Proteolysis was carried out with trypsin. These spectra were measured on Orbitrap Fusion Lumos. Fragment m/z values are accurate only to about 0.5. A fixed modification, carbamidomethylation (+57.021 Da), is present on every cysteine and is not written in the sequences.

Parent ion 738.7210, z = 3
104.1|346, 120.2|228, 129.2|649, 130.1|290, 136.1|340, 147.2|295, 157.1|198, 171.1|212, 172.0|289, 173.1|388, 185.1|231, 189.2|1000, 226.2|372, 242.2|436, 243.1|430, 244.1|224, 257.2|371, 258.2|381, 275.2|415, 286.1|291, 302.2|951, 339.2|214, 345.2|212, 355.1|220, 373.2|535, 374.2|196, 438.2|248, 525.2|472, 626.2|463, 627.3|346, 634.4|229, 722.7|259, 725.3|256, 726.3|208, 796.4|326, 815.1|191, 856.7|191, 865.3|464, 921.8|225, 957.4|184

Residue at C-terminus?
Lysine, K.

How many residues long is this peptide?
Number of residues: 20.

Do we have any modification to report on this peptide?
No modifications to list.

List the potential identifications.
#1 MGLALTALNKFEEAVTSYQK (0.99)

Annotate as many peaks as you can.
mz,ion
104.1,imm. M
120.2,imm. F
129.2,y1-H2O
136.1,imm. Y
147.2,y1
171.1,b2-H2O
189.2,b2
257.2,y2-H2O
275.2,y2
302.2,b3
345.2,a4
355.1,b4-H2O
373.2,b4
374.2,b4+i
438.2,y3
525.2,y4
626.2,y5
722.7,y12(2+)
725.3,y6
796.4,y7
865.3,y15(2+)
921.8,y16(2+)
957.4,y17(2+)

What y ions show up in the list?
y1, y2, y3, y4, y5, y6, y7, y12, y15, y16 and y17.

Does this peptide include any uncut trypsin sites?
The enzyme failed to cut after K10, giving a count of 1.